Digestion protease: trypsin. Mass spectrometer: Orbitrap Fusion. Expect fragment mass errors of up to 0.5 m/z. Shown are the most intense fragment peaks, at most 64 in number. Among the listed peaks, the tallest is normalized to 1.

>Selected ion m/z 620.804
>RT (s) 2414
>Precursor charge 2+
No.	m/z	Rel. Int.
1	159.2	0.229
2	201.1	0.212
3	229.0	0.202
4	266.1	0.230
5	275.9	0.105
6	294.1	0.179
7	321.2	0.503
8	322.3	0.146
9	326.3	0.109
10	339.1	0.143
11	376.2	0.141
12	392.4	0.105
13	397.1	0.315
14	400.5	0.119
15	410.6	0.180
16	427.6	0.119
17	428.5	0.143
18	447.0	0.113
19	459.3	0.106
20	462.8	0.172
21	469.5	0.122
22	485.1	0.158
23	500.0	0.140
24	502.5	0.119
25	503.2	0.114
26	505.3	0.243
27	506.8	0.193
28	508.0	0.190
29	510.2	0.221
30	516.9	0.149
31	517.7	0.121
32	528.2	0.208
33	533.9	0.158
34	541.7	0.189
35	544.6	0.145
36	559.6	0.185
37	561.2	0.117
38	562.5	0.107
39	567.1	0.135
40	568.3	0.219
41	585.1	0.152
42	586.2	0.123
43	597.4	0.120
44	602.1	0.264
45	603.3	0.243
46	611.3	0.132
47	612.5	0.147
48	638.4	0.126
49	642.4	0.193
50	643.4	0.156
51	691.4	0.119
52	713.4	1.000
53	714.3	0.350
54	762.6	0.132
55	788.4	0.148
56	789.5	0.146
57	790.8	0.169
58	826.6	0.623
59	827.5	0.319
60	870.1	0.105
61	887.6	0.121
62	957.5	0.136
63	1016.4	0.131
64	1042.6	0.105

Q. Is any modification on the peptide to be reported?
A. Negative.

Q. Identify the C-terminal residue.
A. The residue is lysine (K).

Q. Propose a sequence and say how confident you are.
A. EGPMLAGSGFFK
Confidence: almost certain, 99%

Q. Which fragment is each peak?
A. 159.2 a2, 266.1 b3-H2O, 294.1 y2, 397.1 b4-H2O, 510.2 b5-H2O, 528.2 b5 or y10 2+, 568.3 y5-NH3, 638.4 b7-H2O, 642.4 y6, 713.4 y7, 714.3 y7 isotope, 826.6 y8, 827.5 y8 isotope, 957.5 y9